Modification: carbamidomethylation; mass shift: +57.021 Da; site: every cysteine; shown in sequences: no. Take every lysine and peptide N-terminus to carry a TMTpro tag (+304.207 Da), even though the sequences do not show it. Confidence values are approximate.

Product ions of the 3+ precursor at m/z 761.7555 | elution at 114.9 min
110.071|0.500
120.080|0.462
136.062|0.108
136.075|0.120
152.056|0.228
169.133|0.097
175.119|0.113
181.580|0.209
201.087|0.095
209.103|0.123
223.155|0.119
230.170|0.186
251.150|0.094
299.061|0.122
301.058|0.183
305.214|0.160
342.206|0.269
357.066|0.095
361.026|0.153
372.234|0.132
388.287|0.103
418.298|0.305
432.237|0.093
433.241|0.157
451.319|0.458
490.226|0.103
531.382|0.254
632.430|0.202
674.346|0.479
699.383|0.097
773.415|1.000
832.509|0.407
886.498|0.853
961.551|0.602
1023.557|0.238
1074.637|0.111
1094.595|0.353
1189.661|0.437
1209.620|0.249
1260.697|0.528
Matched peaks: 110.071 -> Imm-H, 201.087 -> internal EA, 209.103 -> internal AH, 223.155 -> internal HL-CO, 251.150 -> internal HL, 305.214 -> tag ion, 418.298 -> b1, 490.226 -> y4, 531.382 -> b2, 632.430 -> b3, 674.346 -> y6, 699.383 -> b10^2+, 773.415 -> y7, 832.509 -> b5, 886.498 -> y8, 961.551 -> b6, 1023.557 -> y9, 1074.637 -> b7, 1094.595 -> y10, 1189.661 -> b8, 1209.620 -> y11, 1260.697 -> b9
Peptide matches:
1) ILTEAEIDAHLVALAERD, 99%
Chemical formula: C94[13C]7H168N24[15N]2O33 | Mass error: +0.2 ppm | Explained intensity: 69% | Bonds covered: 12 of 17 | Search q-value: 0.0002 | Species: Mus musculus

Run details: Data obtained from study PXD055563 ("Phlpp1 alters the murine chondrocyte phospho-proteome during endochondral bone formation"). Taxonomy: Mus musculus. Conditions of this sample: material: chondrocytes; extract: phosphopeptide enriched (Fe-NTA); fraction: 10. The digestion used trypsin. MS instrument: Orbitrap Fusion Lumos.